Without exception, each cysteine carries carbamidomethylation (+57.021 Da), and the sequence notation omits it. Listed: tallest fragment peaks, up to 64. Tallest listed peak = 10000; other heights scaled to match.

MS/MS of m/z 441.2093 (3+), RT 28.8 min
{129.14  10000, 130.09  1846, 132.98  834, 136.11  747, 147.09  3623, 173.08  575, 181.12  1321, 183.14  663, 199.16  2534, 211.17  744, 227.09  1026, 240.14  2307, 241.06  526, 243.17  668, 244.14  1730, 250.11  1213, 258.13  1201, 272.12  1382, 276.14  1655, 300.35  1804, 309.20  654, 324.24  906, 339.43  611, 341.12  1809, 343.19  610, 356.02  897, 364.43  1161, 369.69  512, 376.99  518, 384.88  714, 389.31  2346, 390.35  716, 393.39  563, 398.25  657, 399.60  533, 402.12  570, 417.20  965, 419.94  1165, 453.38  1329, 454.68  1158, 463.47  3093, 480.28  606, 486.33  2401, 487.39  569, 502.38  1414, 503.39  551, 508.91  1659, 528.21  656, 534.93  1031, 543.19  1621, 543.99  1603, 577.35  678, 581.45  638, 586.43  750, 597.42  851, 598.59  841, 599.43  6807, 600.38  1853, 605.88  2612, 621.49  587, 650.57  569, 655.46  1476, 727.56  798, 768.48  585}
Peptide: KERQDADGQM(+15.99)K
Est. probability: 0.60
Also possible: GSEDLDKDSVEK - 0.20; other - 0.20
Another sequence also explains some of the peaks.
Neutral mass: 1320.606 Da
Fragment assignments under the best match:
{129.14  10000 (y1-H2O), 130.09  1846 (unknown), 132.98  834 (unknown), 136.11  747 (unknown), 147.09  3623 (y1), 173.08  575 (unknown), 181.12  1321 (unknown), 183.14  663 (unknown), 199.16  2534 (unknown), 211.17  744 (unknown), 227.09  1026 (unknown), 240.14  2307 (b2-H2O or y4++), 241.06  526 (unknown), 243.17  668 (unknown), 244.14  1730 (unknown), 250.11  1213 (unknown), 258.13  1201 (b2), 272.12  1382 (unknown), 276.14  1655 (unknown), 300.35  1804 (unknown), 309.20  654 (unknown), 324.24  906 (unknown), 339.43  611 (unknown), 341.12  1809 (unknown), 343.19  610 (unknown), 356.02  897 (unknown), 364.43  1161 (unknown), 369.69  512 (unknown), 376.99  518 (unknown), 384.88  714 (unknown), 389.31  2346 (unknown), 390.35  716 (unknown), 393.39  563 (unknown), 398.25  657 (unknown), 399.60  533 (unknown), 402.12  570 (unknown), 417.20  965 (unknown), 419.94  1165 (unknown), 453.38  1329 (unknown), 454.68  1158 (y8++), 463.47  3093 (unknown), 480.28  606 (unknown), 486.33  2401 (unknown), 487.39  569 (unknown), 502.38  1414 (unknown), 503.39  551 (unknown), 508.91  1659 (unknown), 528.21  656 (unknown), 534.93  1031 (unknown), 543.19  1621 (unknown), 543.99  1603 (unknown), 577.35  678 (unknown), 581.45  638 (unknown), 586.43  750 (unknown), 597.42  851 (y10++), 598.59  841 (unknown), 599.43  6807 (unknown), 600.38  1853 (unknown), 605.88  2612 (unknown), 621.49  587 (unknown), 650.57  569 (unknown), 655.46  1476 (unknown), 727.56  798 (unknown), 768.48  585 (unknown)}

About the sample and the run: The sample material stems from Homo sapiens. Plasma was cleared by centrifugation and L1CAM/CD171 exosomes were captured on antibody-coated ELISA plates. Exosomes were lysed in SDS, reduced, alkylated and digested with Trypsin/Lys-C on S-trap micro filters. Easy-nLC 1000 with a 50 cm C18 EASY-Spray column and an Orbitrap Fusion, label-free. Conditions of this sample: material: neuron-derived exosomes from blood plasma; extract: L1CAM immunocapture, S-trap tryptic digest. Digestion enzyme: trypsin. Instrument used: Orbitrap Fusion. Fragmentation used: HCD. Fragments were measured at unit resolution, so match them within 0.5 m/z.